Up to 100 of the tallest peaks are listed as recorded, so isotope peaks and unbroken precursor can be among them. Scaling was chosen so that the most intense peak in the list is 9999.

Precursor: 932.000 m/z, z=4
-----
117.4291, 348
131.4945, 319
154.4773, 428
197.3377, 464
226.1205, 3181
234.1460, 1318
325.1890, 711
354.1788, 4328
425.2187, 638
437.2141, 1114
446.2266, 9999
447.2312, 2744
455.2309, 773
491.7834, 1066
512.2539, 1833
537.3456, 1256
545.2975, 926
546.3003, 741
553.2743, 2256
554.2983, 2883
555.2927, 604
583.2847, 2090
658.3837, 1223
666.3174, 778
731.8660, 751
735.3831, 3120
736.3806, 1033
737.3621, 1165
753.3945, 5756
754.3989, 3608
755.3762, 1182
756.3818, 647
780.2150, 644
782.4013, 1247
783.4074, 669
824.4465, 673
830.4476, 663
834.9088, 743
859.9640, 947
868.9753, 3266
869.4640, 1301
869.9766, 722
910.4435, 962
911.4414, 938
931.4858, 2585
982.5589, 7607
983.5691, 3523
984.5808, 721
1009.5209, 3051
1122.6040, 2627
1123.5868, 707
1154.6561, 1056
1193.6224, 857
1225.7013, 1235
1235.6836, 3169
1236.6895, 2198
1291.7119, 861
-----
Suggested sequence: AQPQQTVPQQAQTQQVLIPASQQATAPQVIVPDSK at M+1
Estimated confidence: unlikely
Competing matches: AQPQQTVPQQAQTQQVLIPASQ(deam)QATAPQVIVPDSK (unlikely); AQPQQTVPQQAQTQQVLIPASQQ(deam)ATAPQVIVPDSK (unlikely); AQPQQTVPQQAQ(deam)TQQVLIPASQQATAPQVIVPDSK (unlikely)
Labelled peaks (best match): {"226.12": "int QP", "234.15": "y2", "325.19": "int VPQ", "354.18": "int QPQ", "425.22": "b4", "446.23": "y4", "447.23": "y4 isotope", "455.23": "int PQQT", "491.78": "y9(2+)", "512.25": "int PASQQ", "537.35": "int PQVIV", "545.30": "y5", "546.30": "y5 isotope", "553.27": "b5", "554.30": "int PQQTV", "583.28": "int PASQQA", "658.38": "y6", "735.38": "b7-H2O", "736.38": "b7-H2O isotope", "753.39": "b7", "754.40": "b7 isotope", "859.96": "y17-H2O(2+)", "868.98": "y17(2+)", "982.56": "y9", "983.57": "y9 isotope", "984.58": "y9 2nd isotope", "1154.66": "y11", "1225.70": "y12"}

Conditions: The sample was prepared from Homo sapiens. The fragmentation method was HCD.